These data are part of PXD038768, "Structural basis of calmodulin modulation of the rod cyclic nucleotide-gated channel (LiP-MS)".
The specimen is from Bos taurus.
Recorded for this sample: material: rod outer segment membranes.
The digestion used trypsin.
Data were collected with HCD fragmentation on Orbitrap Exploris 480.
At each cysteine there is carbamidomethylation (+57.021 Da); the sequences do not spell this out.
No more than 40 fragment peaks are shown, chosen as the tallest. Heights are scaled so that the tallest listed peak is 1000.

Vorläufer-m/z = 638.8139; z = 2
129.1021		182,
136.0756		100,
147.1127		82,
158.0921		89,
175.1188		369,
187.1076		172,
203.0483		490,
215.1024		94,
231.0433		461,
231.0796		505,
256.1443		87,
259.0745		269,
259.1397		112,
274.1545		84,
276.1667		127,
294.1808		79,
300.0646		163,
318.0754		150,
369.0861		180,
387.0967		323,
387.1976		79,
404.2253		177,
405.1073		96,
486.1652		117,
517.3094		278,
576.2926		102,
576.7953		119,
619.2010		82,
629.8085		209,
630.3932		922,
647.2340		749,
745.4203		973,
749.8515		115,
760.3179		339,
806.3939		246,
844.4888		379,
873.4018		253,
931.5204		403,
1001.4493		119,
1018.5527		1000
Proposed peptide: M[Oxidation]E[Dehydrated]SSVDLLQTR
Certainty: 0.90
Lower-ranked matches: none
PTMs: oxidation on M1 and dehydration on E2 | Formula: C52H89N15O20S | Matched intensity: 69% | Bonds covered: 9 of 10 | Source protein: Cyclic nucleotide-gated channel alpha-1 (CNGA1, Q00194)
Marked peaks: y9+ at 1018.5527 | y6+ at 745.4203 | y5+ at 630.3932 | b6+ at 647.2340 | a2+ at 231.0796 | y8+ at 931.5204 | y7+ at 844.4888 | y1+ at 175.1188 | b7+ at 760.3179 | y4+ at 517.3094 | b2+ at 259.0745 | b8+ at 873.4018 | prec-H2O++ at 629.8085 | y3+ at 404.2253 | internal SV at 187.1076 | y2+ at 276.1667 | y2-NH3+ at 259.1397 | internal VD at 215.1024 | y1-NH3+ at 158.0921 | y3-NH3+ at 387.1976